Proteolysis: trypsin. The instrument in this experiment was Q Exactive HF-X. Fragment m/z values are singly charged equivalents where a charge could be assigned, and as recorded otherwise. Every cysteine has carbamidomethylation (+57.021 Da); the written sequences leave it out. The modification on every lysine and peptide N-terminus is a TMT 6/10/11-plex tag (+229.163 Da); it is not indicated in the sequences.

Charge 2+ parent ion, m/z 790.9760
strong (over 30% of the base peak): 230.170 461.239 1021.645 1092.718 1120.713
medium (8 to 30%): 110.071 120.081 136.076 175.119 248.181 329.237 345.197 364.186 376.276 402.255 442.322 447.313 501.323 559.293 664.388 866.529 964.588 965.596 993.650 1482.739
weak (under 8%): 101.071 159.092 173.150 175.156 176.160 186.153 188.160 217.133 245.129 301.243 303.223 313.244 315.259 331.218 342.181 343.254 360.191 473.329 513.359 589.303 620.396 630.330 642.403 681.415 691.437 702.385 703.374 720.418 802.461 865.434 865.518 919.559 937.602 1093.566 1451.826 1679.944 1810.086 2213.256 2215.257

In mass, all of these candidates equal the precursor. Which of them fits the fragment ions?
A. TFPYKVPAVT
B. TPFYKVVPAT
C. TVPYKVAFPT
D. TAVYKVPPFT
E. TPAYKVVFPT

Candidate D.

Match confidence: 99%
Annotated peaks:
y3 364.186
y4 461.239
b1 331.218
b2 402.255
b3 501.323
b4 664.388
b5 1021.645
b6 1120.713
a1 303.223
a3 473.329
a5 993.650
a6 1092.718
internal-PPF 342.181
internal-VYK 620.396
internal-AVYK 691.437
imm(F) 120.081
imm(Y) 136.076
whole tag 230.170